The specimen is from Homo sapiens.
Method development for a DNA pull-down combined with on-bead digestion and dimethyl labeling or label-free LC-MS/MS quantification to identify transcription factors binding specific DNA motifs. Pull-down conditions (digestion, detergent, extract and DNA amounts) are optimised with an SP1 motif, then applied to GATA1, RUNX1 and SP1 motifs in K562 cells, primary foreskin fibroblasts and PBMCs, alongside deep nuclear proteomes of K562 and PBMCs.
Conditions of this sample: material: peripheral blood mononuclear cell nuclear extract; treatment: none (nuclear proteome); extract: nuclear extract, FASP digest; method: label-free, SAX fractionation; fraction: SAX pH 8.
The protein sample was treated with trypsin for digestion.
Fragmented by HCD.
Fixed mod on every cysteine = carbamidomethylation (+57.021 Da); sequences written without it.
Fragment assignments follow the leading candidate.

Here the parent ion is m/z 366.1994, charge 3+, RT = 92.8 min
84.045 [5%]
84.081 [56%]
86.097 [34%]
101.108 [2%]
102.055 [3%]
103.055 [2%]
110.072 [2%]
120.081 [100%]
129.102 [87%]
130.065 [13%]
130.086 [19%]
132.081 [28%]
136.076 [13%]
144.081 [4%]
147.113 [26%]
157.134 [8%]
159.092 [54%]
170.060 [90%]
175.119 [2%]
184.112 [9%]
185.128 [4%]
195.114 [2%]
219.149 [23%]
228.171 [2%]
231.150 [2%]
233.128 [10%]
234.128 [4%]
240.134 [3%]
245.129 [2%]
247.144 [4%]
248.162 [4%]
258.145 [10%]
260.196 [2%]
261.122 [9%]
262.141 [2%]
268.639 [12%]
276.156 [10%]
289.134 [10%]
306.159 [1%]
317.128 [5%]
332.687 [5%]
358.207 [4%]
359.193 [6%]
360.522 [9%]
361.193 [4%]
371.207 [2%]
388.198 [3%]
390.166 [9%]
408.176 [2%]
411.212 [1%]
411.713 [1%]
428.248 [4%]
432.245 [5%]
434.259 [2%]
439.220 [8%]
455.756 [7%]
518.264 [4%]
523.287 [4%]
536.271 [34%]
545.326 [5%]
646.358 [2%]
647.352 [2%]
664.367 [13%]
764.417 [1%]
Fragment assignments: 147.113 y1 +K; 276.156 y2 +E; 439.220 y3 +Y; 536.271 y4 +P; 268.639 y4²⁺; 664.367 y5 +K; 332.687 y5²⁺; 455.756 y7²⁺ +FV; 129.102 y1-H2O; 130.086 y1-NH3; 258.145 y2-H2O; 518.264 y4-H2O; 646.358 y5-H2O; 306.159 a2; 360.522 prec-NH3³⁺; 219.149 FV-CO internal; 228.171 VK internal; 233.128 PY-CO internal; 247.144 FV internal; 261.122 PY internal; 390.166 PYE internal; 84.045 imm(E-H2O); 84.081 imm(K-NH3); 101.108 imm(K); 102.055 imm(E); 120.081 imm(F); 136.076 imm(Y); 159.092 imm(W)
Best hit: WFVKPYEK
Estimated confidence: very high
PTMs: none
Formula: C56H77N11O12
Monoisotopic mass: 1095.5753 Da
Mass error: +1.0 ppm
Protein: Mediator of RNA polymerase II transcription subunit 13 (MED13, Q9UHV7)
Location: 142-149
Observed mass: 1095.576 Da